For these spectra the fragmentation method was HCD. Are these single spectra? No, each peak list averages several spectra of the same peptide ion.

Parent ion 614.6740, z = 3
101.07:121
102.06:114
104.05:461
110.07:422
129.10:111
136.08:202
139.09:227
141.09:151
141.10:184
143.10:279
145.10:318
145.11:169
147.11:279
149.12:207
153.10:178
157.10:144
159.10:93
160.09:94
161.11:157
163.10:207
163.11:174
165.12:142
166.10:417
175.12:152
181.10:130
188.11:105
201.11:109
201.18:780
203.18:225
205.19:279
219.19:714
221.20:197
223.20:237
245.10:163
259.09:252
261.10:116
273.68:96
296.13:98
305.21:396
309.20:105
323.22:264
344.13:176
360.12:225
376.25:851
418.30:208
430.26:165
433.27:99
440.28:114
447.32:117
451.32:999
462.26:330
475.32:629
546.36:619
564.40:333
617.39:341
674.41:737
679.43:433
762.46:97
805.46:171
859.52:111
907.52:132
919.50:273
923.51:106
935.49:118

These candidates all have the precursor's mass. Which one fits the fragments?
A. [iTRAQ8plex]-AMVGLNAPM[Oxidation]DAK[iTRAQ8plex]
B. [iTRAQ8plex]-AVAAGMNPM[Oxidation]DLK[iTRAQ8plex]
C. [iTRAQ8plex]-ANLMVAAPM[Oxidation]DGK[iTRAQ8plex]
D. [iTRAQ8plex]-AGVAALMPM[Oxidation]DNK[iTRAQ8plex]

Answer: B
Matching the b and y ions to the spectrum gives 2 for A, 12 for B, 2 for C and 4 for D.

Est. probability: 98%
Interpreted peaks:
| m/z | ion |
|---|---|
| 104.05 | Imm-M |
| 305.21 | cleaved tag |
| 360.12 | internal PM[Oxidation]D |
| 376.25 | b(1) |
| 430.26 | y(5)-CH4SO++ |
| 447.32 | a(2) |
| 451.32 | y(1) |
| 462.26 | y(5)++ |
| 475.32 | b(2) |
| 546.36 | b(3) |
| 564.40 | y(2) |
| 617.39 | b(4) |
| 674.41 | b(5) |
| 679.43 | y(3) |
| 762.46 | y(4)-CH4SO |
| 805.46 | b(6) |
| 859.52 | y(5)-CH4SO |
| 919.50 | b(7) |
| 923.51 | y(5) |